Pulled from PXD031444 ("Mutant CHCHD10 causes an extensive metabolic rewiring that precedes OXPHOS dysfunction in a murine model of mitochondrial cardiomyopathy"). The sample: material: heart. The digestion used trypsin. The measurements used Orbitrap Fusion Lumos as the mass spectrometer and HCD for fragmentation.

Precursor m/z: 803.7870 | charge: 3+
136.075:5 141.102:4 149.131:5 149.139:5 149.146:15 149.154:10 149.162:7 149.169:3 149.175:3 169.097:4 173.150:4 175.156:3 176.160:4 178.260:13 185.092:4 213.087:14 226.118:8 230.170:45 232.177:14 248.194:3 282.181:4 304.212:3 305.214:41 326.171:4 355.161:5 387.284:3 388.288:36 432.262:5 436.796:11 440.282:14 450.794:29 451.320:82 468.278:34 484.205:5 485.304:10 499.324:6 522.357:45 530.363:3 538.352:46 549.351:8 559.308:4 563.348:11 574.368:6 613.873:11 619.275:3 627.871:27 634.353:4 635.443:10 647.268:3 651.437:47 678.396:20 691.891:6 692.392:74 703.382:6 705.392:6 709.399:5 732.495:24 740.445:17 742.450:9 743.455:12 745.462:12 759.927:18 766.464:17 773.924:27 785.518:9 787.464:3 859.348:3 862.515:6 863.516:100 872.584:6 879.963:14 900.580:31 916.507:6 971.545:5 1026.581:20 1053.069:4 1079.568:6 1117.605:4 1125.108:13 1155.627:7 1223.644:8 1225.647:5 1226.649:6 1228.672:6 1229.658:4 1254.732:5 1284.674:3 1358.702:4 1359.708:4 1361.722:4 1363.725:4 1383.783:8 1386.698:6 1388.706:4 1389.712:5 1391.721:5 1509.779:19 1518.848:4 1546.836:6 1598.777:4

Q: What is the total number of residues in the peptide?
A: Length: 12 residues.

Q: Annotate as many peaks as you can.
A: y5 = 863.52 | y1 = 451.32 | b6++ = 692.39 | y3 = 651.44 | y2 = 538.35 | cleaved tag = 305.21 | b1 = 468.28 | b2 = 900.58 | b2++ = 450.79 | b5++ = 627.87 | b7++ = 773.92 | y6 = 1026.58 | y10 = 1509.78 | y4 = 766.46 | a1 = 440.28 | internal-PD = 213.09 | b9++ = 879.96 | b4++ = 563.35 | internal-PQ = 226.12 | b6 = 1383.78 | y7 = 1155.63 | b3++ = 499.32 | a2 = 872.58 | b7 = 1546.84 | y11++ = 971.55 | imm(Y) = 136.08 | internal-PQE = 355.16 | y5++ = 432.26 | internal-PQEE = 484.21 | b5 = 1254.73 | internal-PDL = 326.17 | internal-PD-CO = 185.09 | a7 = 1518.85 | internal-PQEEY = 647.27 | y8 = 1284.67 | internal-K(tmtpro)PQE = 787.46 | internal-K(tmtpro)P = 530.36

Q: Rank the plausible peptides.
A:
1) (tmtpro)-YK(tmtpro)PQEEYPDLSK(tmtpro) [almost certain, 99%]

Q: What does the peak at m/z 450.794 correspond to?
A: The m/z 450.794 peak is b2++, meaning the first 2 residues (YK), charge 2+.

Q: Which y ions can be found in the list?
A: y1, y2, y3, y4, y5, y6, y7, y8, y10 and y11.

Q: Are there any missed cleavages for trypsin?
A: No missed sites.

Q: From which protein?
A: Creatine kinase M-type (Ckm, P07310), residues 14 to 25.